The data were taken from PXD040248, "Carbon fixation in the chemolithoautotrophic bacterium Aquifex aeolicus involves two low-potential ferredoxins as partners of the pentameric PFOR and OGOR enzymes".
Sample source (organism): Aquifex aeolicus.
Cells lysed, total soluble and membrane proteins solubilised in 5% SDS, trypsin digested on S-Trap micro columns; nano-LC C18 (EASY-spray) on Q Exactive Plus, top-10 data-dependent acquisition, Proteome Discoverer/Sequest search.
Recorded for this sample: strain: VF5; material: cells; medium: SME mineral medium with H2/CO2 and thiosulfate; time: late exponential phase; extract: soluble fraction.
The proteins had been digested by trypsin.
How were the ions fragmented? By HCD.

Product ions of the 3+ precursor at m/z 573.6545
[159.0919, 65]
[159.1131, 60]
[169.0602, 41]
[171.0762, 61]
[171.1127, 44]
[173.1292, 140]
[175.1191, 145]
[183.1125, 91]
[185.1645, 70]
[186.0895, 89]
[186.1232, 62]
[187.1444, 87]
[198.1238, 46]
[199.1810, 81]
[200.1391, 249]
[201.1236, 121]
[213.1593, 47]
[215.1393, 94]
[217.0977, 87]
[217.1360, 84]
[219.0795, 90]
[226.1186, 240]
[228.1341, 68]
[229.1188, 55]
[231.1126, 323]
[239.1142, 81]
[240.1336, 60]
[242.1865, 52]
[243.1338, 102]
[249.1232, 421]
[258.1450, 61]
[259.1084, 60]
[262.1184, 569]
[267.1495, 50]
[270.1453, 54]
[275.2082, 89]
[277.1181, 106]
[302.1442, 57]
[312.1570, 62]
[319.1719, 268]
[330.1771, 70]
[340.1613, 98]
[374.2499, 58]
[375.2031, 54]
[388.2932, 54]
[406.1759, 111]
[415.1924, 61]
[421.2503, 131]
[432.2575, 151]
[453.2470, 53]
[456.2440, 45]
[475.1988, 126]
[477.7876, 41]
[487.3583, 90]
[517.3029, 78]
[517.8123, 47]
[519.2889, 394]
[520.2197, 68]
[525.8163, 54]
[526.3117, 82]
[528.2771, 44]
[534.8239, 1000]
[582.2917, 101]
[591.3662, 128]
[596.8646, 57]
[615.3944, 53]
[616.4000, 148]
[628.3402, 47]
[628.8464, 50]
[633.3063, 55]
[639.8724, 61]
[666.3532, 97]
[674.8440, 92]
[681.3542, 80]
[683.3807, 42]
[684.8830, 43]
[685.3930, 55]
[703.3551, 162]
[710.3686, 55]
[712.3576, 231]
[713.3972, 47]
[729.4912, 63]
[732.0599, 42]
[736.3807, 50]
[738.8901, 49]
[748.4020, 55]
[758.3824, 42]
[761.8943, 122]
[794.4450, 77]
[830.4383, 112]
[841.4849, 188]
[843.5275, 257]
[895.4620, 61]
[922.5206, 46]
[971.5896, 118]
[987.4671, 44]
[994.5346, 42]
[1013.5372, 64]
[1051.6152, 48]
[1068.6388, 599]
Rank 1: EFFNIPQNLEVLKK
Confidence: 0.99
Molecular formula: C81H127N19O22
Monoisotopic mass: 1717.9403 Da
Error: +0.8 ppm
Matched intensity: 36%
Bonds covered: 10 of 13
Source protein: DNA ligase (ligA, O66880)
Position in protein: 591-604
Measured neutral mass: 1717.942 Da
Labelled peaks: 534.8239 y_9^2, 1068.6388 y_9, 249.1232 a_2, 843.5275 y_7, 616.4000 y_5, 591.3662 y_10^2, 971.5896 y_8, 406.1759 b_3-18, 277.1181 b_2, 582.2917 int. PQNLE, 340.1613 int. PQN, 487.3583 y_4, 275.2082 y_2, 526.3117 y_9-17^2, 681.3542 int. PQNLEV, 520.2197 b_4-18, 729.4912 y_6, 639.8724 y_11-17^2, 259.1084 b_2-18, 633.3063 b_5-18, 388.2932 y_3, 375.2031 int. FNI, 525.8163 y_9-18^2, 453.2470 int. NIPQ, 1051.6152 y_9-17, 456.2440 int. NLEV, 477.7876 y_8-17^2